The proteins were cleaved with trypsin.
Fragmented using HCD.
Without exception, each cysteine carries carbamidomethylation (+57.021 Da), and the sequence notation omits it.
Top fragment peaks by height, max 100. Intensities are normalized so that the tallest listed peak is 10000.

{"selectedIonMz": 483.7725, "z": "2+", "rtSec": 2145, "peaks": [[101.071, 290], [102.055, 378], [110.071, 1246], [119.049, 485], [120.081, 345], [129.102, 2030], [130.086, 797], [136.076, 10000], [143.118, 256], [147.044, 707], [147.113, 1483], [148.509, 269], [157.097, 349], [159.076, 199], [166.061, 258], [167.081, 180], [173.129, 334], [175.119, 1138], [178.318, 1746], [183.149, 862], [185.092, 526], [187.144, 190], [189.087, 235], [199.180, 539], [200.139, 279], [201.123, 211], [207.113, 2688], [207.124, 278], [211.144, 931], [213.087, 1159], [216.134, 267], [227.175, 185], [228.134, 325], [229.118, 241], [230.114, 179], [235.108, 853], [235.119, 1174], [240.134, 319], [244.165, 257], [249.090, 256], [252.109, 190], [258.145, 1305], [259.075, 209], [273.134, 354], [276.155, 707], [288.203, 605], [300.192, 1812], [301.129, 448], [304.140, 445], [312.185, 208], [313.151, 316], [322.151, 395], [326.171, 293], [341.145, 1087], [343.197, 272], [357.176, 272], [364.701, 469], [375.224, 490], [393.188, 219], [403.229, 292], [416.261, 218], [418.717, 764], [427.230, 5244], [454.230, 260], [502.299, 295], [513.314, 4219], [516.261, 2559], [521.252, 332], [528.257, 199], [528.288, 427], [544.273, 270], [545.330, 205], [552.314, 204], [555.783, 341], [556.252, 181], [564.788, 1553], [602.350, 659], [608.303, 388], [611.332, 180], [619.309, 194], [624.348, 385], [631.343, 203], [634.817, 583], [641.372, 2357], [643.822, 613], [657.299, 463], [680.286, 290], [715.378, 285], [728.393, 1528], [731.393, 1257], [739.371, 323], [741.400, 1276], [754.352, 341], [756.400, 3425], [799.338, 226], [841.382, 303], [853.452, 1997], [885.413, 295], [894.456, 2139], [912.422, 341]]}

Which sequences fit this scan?
LPDQPQLR (99%)

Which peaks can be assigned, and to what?
y1 175.119, y2 288.203, y3 416.261, y4 513.314, y5 641.372, y6 756.400, y7 853.452, y7²⁺ 427.230, b2 211.144, b3 326.171, b4 454.230, y5-NH3 624.348, y6-NH3 739.371, y7-NH3²⁺ 418.717, a2 183.149, int(PDQ) 341.145, immonium Q 101.071
Apparently also in the isolation window: YASPHYEGGLVEK, charge 3, m/z 483.91; its peaks: y1 147.113, b2 235.108, y2 276.155, y3 375.224, y5 545.330, b5 556.252, y6 602.350, y7 731.393, y8 894.456